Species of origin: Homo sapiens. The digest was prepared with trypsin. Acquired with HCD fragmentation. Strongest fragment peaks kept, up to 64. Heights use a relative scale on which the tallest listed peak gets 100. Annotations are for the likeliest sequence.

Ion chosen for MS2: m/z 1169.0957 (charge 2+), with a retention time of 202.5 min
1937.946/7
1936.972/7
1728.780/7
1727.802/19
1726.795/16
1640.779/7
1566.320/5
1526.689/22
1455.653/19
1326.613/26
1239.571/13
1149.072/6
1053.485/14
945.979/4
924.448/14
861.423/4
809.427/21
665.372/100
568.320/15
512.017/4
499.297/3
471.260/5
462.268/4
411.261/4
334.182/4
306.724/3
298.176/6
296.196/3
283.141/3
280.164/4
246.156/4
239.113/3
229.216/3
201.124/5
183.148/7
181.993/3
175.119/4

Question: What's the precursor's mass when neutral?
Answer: 2336.177 Da, calculated as (m/z − 1.00728) × 2.

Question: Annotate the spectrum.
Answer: y1+ +R 175.12, y2+ +A 246.16, y4+ +PQ 471.26, y5+ +P 568.32, y6+ +P 665.37, y8+ +GS 809.43, y9+ +D 924.45, y10+ +E 1053.49, y11+ +W 1239.57, y12+ +S 1326.61, y13+ +E 1455.65, y14+ +A 1526.69, y16+ +SL 1726.80, y18+ +PI 1936.97, b2+ +LS 201.12, b3-H2O+ 296.20, internal-LSP-H2O 280.16, internal-LSP 298.18, internal-LSPI 411.26, y16+ 13C 1727.80

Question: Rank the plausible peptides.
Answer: LSLSPISLAESWEDGSPPPQAR
Posterior probability: 99%

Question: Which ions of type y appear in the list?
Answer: y1, y2, y4, y5, y6, y8, y9, y10, y11, y12, y13, y14, y16 and y18.

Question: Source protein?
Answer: Uncharacterized protein C1orf226 (C1orf226, A1L170), residues 234 to 255.

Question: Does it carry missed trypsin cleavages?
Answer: Zero missed sites.

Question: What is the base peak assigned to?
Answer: The peak at m/z 665.372 is assigned to y6+, which represents the last 6 residues (PPPQAR), charge 1+.